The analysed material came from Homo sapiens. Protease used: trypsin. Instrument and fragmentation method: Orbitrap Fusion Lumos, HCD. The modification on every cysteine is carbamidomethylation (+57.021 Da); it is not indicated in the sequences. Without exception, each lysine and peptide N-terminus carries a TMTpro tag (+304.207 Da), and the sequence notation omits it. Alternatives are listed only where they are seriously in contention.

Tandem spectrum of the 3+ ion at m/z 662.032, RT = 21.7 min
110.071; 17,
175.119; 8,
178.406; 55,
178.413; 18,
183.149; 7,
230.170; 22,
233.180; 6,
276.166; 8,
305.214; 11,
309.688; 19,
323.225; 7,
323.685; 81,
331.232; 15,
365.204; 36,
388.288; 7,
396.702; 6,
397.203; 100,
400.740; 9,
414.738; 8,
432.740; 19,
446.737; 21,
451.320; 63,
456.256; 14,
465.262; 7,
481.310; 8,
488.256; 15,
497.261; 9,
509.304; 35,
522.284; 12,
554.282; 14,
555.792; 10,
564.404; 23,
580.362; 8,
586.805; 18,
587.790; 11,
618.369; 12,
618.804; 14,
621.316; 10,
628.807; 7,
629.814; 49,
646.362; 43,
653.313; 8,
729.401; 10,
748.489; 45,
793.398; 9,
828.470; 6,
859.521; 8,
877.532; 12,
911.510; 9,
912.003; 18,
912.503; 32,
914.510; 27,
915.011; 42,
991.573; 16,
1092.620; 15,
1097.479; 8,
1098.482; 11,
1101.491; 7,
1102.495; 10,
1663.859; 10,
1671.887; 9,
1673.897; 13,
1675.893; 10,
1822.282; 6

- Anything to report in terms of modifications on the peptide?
  Yes, oxidation on M4.

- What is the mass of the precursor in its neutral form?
  Evaluating 3 × (m/z − 1.00728) gives 1983.074 Da.

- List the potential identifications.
  GFHM[Oxidation]VTNESPLK, very high

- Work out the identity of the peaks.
  397.203 (b4²⁺) | 323.685 (b3²⁺) | 451.320 (y1) | 748.489 (y4) | 646.362 (b3) | 509.304 (b2) | 564.404 (y2) | 446.737 (b5²⁺) | 110.071 (immonium H) | 991.573 (y6) | 488.256 (b6-H2O²⁺) | 331.232 (y3²⁺) | 1092.620 (y7) | 554.282 (b7²⁺) | 618.804 (b8²⁺) | 618.369 (a3) | 877.532 (y5) | 305.214 (cleaved tag) | 729.401 (b4-CH4SO) | 793.398 (b4) | 497.261 (b6²⁺) | 859.521 (y5-H2O) | 653.313 (b9-H2O²⁺) | 481.310 (a2) | 828.470 (b5-CH4SO)

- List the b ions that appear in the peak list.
  b2, b3, b4, b5, b6, b7 and b8.

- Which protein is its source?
  Ubiquitin-protein ligase E3A (UBE3A, Q05086), residues 736 to 747.

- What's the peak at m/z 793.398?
  m/z 793.398: b4, the first 4 residues (GFHM), charge 1+.